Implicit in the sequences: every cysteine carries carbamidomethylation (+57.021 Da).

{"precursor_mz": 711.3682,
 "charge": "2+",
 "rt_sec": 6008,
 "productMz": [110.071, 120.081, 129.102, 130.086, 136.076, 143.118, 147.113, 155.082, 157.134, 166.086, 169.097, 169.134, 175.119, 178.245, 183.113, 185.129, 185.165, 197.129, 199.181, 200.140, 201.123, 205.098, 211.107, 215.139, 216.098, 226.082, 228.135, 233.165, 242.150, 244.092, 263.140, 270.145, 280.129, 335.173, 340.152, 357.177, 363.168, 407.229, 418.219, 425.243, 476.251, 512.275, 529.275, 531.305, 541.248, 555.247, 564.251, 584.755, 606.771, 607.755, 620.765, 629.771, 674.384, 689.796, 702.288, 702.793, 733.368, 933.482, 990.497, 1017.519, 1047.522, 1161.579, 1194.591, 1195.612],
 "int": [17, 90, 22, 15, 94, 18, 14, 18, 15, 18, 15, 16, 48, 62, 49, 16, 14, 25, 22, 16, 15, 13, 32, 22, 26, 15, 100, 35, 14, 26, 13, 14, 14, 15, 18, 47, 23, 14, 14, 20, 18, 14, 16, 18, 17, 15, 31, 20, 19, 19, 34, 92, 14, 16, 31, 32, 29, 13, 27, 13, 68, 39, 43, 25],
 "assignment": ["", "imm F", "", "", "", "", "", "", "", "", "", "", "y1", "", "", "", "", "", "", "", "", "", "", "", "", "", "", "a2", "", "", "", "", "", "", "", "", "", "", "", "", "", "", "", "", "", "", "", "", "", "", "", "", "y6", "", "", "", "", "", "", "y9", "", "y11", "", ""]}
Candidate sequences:
- LFGSDN[Deamidated]LTGILDR (50%)
Precursor neutral mass: 1420.722 Da

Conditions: Material from Moorella thermoacetica ATCC 39073 was analysed. Conditions of this sample: strain: ATCC 39073. The protein sample was treated with trypsin for digestion. Measured on Orbitrap Fusion Lumos (HCD).